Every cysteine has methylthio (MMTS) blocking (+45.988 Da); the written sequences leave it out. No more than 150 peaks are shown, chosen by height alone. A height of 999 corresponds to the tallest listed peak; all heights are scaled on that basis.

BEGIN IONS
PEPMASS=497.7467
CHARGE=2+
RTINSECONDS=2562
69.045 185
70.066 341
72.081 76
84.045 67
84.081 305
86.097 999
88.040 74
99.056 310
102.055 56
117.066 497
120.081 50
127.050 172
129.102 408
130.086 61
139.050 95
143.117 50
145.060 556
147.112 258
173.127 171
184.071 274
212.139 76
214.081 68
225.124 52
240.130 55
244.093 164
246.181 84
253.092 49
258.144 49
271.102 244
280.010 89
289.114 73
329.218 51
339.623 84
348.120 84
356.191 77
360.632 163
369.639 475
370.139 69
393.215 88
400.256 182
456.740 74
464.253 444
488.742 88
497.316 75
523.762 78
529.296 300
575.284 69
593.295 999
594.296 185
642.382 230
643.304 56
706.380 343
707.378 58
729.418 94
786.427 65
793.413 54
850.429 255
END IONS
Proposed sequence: GSGSIEAM[Oxidation]VK (99%)
PTMs: oxidation on M8
Elemental formula: C40H71N11O16S
Mass error: -1.3 ppm
Explained intensity: 72%
Organism: Saccharomyces cerevisiae
Neutral mass: 993.479 Da
Residues the ladder does not order: G1-S2
Assignments:
72.081  imm(V)
84.045  imm(E-18)
84.081  imm(K-17)
86.097  imm(L/I)
102.055  imm(E)
117.066  a2
127.050  b2-18
129.102  y1-18
130.086  y1-17
145.060  b2
147.112  y1
184.071  b3-18
246.181  y2
258.144  int. GSI
271.102  b4-18
289.114  b4
329.218  y3-64
348.120  int. EAM[Oxidation]
393.215  y3
400.256  y4-64
464.253  y4
488.742  precursor-18(2+)
529.296  y5-64
575.284  y5-18
593.295  y5
594.296  y5 isotope
642.382  y6-64
706.380  y6
707.378  y6 isotope
729.418  y7-64
793.413  y7
850.429  y8

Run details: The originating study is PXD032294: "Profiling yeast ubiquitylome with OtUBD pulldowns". The sample was taken from Saccharomyces cerevisiae. Conditions of this sample: material: whole cell lysate, affinity pulldown eluate; medium: YPD; time: mid-exponential phase. Digestion was done with trypsin. Instrument used: Q Exactive.